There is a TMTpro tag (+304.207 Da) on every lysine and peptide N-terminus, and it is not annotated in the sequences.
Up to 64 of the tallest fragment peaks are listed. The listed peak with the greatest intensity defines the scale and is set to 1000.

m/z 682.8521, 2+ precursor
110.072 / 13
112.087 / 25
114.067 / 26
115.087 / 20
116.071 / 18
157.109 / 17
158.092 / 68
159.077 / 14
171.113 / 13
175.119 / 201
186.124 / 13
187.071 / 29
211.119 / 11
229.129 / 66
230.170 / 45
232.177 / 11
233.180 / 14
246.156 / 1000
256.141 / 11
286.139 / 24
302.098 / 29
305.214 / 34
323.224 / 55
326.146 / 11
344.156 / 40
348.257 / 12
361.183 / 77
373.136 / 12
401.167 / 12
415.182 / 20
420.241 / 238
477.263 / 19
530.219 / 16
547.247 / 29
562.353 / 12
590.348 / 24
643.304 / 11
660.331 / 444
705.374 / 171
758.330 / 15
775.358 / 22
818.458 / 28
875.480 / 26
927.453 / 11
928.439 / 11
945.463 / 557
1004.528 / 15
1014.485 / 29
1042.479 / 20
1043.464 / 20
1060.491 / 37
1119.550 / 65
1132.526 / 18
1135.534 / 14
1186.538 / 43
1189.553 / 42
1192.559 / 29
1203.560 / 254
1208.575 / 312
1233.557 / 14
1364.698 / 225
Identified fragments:
ion	m/z
imm R-NH3	112.087
y1-H2O	157.109
y1-NH3	158.092
int(GE-CO)	159.077
int(GL)	171.113
y1	175.119
int(GE)	187.071
y2-NH3	229.129
y2	246.156
int(GLD)	286.139
int(GED)	302.098
whole tag	305.214
y3-NH3	344.156
y3	361.183
int(GEDA)	373.136
int(DLGE)	415.182
b1	420.241
b2	477.263
y5-NH3	530.219
y5	547.247
a3	562.353
b3	590.348
y6-NH3	643.304
y6	660.331
b4	705.374
y7-NH3	758.330
y7	775.358
b5	818.458
b6	875.480
y9-H2O	927.453
y9-NH3	928.439
y9	945.463
b7	1004.528
b8	1119.550
prec	1364.698
Putative IDs:
  N(+0.98)GLDLGEDAR, near certain, 99%
Modified residues: deamidation on N1 | Chemical formula: C50[13C]7H94N14[15N]2O22 | Theoretical neutral mass: 1363.6904 Da | Species: Homo sapiens | Measured neutral mass: 1363.690 Da

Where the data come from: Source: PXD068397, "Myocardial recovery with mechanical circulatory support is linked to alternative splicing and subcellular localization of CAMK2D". Organism(s): Homo sapiens. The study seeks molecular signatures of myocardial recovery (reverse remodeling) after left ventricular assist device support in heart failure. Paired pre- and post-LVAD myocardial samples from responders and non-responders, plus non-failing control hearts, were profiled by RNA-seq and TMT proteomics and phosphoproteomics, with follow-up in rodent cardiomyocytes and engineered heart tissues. Protein cleavage by trypsin. The measurements were made on Q Exactive HF-X. Where isotope peaks gave a fragment's charge, it was converted to its singly charged m/z.